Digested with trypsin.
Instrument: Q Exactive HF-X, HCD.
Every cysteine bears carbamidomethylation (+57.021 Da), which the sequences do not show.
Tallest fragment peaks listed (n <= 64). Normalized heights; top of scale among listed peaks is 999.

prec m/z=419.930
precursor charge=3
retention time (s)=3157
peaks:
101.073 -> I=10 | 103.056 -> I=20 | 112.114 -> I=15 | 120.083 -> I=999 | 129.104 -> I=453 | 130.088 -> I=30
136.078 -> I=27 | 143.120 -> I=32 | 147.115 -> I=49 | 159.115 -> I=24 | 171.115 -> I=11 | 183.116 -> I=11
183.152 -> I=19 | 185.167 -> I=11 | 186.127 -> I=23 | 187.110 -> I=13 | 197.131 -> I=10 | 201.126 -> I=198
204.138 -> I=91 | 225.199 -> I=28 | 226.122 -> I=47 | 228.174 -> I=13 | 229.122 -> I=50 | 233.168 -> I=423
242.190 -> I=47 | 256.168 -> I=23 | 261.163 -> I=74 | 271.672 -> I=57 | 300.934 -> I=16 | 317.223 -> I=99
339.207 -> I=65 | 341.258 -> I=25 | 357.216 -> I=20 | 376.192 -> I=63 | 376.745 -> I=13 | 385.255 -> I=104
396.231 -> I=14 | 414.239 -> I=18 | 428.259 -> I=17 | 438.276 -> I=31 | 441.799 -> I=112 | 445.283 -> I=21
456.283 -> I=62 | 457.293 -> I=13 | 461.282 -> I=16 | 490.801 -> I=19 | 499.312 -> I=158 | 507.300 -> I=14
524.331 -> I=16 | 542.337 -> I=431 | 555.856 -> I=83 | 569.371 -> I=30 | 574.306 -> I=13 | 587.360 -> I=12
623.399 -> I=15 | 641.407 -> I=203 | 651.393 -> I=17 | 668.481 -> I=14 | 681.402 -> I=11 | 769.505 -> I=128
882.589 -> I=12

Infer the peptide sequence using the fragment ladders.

Precursor m/z 419.930, charge 3+, neutral mass 1256.768 Da.

y-ion ladder, read starting at the C-terminus, from H2O plus a proton (19.018):
y1 147.115: +128.097 = K
y2 204.138: +57.023 = G
y3 317.223: +113.085 = L/I
y4 445.283: +128.060 = Q
y5 542.337: +97.054 = P
y6 641.407: +99.070 = V
y7 769.505: +128.098 = K
y8 882.589: +113.084 = L/I
End of the y ladder to MH+: 375.19 = a gap, not read here

b series, read from the N-terminus, beginning at a proton (1.007):
b2 261.163: +260.156 = a mass that would fit F + L/I
b3 376.192: +115.029 = D

What the steps support is [260.156 Da]DLKVPQLGK; they leave the rest open. Any L could be I.

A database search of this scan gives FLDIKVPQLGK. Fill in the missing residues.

FL accounts for the 260.156 gap (calc. 260.152).
The peptide's calculated mass is 1256.749 Da.

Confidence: very strong, 99%
Peaks accounted for:
y1	147.115
y2	204.138
y3	317.223
y3 2+	159.115
y4	445.283
y5	542.337
y5 2+	271.672
y6	641.407
y7	769.505
y7 2+	385.255
y8	882.589
y8 2+	441.799
y9 2+	499.312
y10 2+	555.856
b2	261.163
b3	376.192
y1-H2O	129.104
y1-NH3	130.088
y2-H2O	186.127
y2-NH3	187.110
y4-NH3	428.259
y7-NH3 2+	376.745
y9-NH3 2+	490.801
a2	233.168
int. LG-CO	143.120
int. LG	171.115
int. VP	197.131
int. LD-CO	201.126
int. PQ	226.122
int. KV	228.174
int. LD	229.122
int. IK	242.190
int. PQL	339.207
int. IKV	341.258
int. DIK	357.216
int. PQLG	396.231
int. VPQL	438.276
imm. Q	101.073
imm. F	120.083